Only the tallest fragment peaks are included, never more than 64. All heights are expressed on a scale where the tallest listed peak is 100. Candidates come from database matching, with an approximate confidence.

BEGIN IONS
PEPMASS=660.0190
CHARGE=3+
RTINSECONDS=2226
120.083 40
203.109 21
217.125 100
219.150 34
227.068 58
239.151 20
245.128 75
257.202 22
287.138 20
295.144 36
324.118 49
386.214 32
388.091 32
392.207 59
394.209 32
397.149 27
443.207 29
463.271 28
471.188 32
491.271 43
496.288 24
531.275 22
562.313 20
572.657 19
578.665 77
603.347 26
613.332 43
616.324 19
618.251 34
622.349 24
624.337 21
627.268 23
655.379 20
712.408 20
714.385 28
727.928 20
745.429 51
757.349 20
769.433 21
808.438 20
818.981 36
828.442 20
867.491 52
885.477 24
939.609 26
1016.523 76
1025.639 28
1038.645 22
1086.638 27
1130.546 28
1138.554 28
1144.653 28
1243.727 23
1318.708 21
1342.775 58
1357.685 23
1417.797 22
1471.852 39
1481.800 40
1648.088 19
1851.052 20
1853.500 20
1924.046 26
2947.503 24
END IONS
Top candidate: EDPFFVVKGEVQKAVNTA
Confidence in the match: 0.99
Modified residues: none
Mass error: +7.3 ppm
Explained intensity: 56%
Cleavages seen: 9 of 17
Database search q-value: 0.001
From protein: Syntaxin-6 (STX6, O43752)
Protein positions: 4-21
Organism: Homo sapiens
Measured neutral mass: 1977.035 Da
Stretches of unproven order: E1-D2, G9-V11, K13-A18
Ion assignments:
ion	m/z
imm(F)	120.083
b2-H2O	227.068
internal PF	245.128
y3-H2O	287.138
internal FF	295.144
b3-H2O	324.118
y4-H2O	386.214
internal PFF	392.207
b4-H2O	471.188
internal PFFV	491.271
y16³⁺	578.665
y6	603.347
y12-H2O²⁺	613.332
b5-H2O	618.251
y12²⁺	622.349
b11²⁺	624.337
y7-NH3	714.385
y14²⁺	745.429
y15²⁺	818.981
b15-H2O²⁺	828.442
y16²⁺	867.491
b16-H2O²⁺	885.477
y10	1016.523
b10-H2O	1130.546
y11	1144.653
y12	1243.727
y13	1342.775
b12-H2O	1357.685
y14-H2O	1471.852

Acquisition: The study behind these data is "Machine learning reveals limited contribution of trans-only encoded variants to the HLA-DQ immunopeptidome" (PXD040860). Biological source: Homo sapiens. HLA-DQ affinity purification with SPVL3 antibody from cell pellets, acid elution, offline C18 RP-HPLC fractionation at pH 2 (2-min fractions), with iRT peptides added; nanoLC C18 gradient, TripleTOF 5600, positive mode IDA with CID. The sample: run type: fraction series; strain: IHW09043; material: HLA-homozygous B lymphoblastoid cells; medium: RPMI with 15% fetal bovine serum and sodium pyruvate; extract: HLA-DQ-bound peptides (SPVL3 antibody affinity eluate); fraction: RP-HPLC fraction 24. The peptides were not produced by a protease digestion step. Tandem mass spectra were obtained on TripleTOF 5600.